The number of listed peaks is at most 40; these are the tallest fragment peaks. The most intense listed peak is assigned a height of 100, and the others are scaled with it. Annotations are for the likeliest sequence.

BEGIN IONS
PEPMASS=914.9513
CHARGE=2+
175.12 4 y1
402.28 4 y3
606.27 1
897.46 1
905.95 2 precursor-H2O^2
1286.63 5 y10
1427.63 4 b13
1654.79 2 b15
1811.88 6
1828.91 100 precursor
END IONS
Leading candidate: GVVTADRDEHMTDVKR [90%]
Modified residues: none | Elemental formula: C74H125N25O27S | Calculated monoisotopic mass: 1827.8897 Da | Mass error: -0.9 ppm | Matched intensity: 94% | Cleavages seen: 3 of 15 | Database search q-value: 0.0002

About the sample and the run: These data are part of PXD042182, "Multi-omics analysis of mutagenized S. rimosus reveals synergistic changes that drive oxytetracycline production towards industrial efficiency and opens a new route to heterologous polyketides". In terms of species, the sample is from Streptomyces rimosus subsp. rimosus. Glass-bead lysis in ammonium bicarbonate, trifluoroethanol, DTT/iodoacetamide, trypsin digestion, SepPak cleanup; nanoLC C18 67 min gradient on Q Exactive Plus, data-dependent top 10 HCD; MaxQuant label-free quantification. Recorded for this sample: material: cells. The protease here was trypsin. Multiply charged fragments may be listed at their singly charged m/z, since the data were charge-deconvoluted.